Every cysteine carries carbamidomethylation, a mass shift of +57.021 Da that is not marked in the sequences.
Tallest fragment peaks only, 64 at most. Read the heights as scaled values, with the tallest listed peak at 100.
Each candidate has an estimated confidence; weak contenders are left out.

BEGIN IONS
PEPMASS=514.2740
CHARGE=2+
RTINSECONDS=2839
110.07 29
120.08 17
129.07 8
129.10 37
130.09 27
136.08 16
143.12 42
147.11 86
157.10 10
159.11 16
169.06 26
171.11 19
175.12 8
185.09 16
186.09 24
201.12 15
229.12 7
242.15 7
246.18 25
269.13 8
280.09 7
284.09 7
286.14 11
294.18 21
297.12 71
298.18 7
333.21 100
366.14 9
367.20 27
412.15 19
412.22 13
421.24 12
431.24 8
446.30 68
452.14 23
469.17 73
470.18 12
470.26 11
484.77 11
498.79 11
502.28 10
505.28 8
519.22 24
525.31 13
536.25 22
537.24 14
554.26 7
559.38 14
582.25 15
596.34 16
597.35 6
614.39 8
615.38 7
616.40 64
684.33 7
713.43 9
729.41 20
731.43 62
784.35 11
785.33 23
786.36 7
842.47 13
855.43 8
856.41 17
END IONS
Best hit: [Gln->pyro-Glu]-QGQDGLLSVK
Match probability: 0.99
Chemical formula: C44H74N12O16; Precursor mass error: -1.1 ppm; Cleavages seen: 8 of 9; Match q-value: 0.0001; Protein: Endoplasmic reticulum resident protein 29 (Erp29, P57759); Location: 185-194; Species: Mus musculus; Precursor neutral mass: 1026.533 Da
Labelled peaks:
129.10: y1-H2O
130.09: y1-NH3
143.12: internal GL-CO
147.11: y1
169.06: b2
171.11: internal GL
186.09: internal GQ
201.12: internal LS
246.18: y2
269.13: a3
280.09: b3-NH3
286.14: internal DGL
297.12: b3
333.21: y3
412.15: b4
421.24: y8-H2O^2+
446.30: y4
452.14: b5-NH3
469.17: b5
559.38: y5
582.25: b6
616.40: y6
731.43: y7
842.47: y8-NH3

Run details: The sample comes from Mus musculus. Sample conditions: material: primary myoblasts; genotype: floxed control (Tnf flox); time: 2 days differentiation; extract: cytoplasmic protein fraction. Protease used: trypsin. The instrument in this experiment was Orbitrap Exploris 480; ions were fragmented by HCD.